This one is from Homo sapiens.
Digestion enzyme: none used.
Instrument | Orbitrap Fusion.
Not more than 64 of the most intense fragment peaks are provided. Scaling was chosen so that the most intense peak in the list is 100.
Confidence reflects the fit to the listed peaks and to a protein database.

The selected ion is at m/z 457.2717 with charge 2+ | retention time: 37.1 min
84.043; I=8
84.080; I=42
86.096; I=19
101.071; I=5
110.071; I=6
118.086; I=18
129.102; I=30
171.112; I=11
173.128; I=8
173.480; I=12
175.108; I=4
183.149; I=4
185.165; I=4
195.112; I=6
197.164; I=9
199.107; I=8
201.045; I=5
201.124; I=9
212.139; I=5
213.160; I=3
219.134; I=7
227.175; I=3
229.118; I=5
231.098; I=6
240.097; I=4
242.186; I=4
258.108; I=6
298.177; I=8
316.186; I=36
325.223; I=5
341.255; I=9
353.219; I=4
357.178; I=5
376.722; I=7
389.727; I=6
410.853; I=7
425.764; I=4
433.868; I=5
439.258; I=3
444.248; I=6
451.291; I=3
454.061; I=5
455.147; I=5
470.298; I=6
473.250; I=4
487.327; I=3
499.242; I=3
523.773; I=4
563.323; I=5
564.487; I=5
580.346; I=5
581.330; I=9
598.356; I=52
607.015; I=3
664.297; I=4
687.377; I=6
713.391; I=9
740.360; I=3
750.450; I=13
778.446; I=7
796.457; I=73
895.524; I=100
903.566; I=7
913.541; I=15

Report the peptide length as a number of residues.
Peptide length = 8 residues.

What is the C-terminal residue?
It is valine (V).

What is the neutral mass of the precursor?
Take the m/z, subtract 1.00728, multiply what remains by 2, and you get 912.529 Da.

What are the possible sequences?
KIVEQPTV [firm]

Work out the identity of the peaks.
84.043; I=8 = immonium E-H2O
84.080; I=42 = immonium K-NH3
86.096; I=19 = immonium L/I
101.071; I=5 = immonium Q
110.071; I=6 = unassigned
118.086; I=18 = y(1)
129.102; I=30 = unassigned
171.112; I=11 = unassigned
173.128; I=8 = unassigned
173.480; I=12 = unassigned
175.108; I=4 = unassigned
183.149; I=4 = unassigned
185.165; I=4 = unassigned
195.112; I=6 = unassigned
197.164; I=9 = unassigned
199.107; I=8 = unassigned
201.045; I=5 = unassigned
201.124; I=9 = y(2)-H2O
212.139; I=5 = unassigned
213.160; I=3 = unassigned
219.134; I=7 = y(2)
227.175; I=3 = unassigned
229.118; I=5 = unassigned
231.098; I=6 = unassigned
240.097; I=4 = unassigned
242.186; I=4 = b(2)
258.108; I=6 = unassigned
298.177; I=8 = y(3)-H2O
316.186; I=36 = y(3)
325.223; I=5 = unassigned
341.255; I=9 = b(3)
353.219; I=4 = unassigned
357.178; I=5 = int(VEQ)
376.722; I=7 = unassigned
389.727; I=6 = b(7)-H2O 2+
410.853; I=7 = unassigned
425.764; I=4 = unassigned
433.868; I=5 = unassigned
439.258; I=3 = unassigned
444.248; I=6 = y(4)
451.291; I=3 = unassigned
454.061; I=5 = unassigned
455.147; I=5 = unassigned
470.298; I=6 = b(4)
473.250; I=4 = unassigned
487.327; I=3 = unassigned
499.242; I=3 = unassigned
523.773; I=4 = unassigned
563.323; I=5 = unassigned
564.487; I=5 = unassigned
580.346; I=5 = b(5)-H2O
581.330; I=9 = b(5)-NH3
598.356; I=52 = b(5)
607.015; I=3 = unassigned
664.297; I=4 = unassigned
687.377; I=6 = unassigned
713.391; I=9 = unassigned
740.360; I=3 = unassigned
750.450; I=13 = unassigned
778.446; I=7 = b(7)-H2O
796.457; I=73 = b(7)
895.524; I=100 = unassigned
903.566; I=7 = unassigned
913.541; I=15 = parent

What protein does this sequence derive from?
DNA polymerase delta subunit 3 (POLD3, Q15054), residues 261 to 268.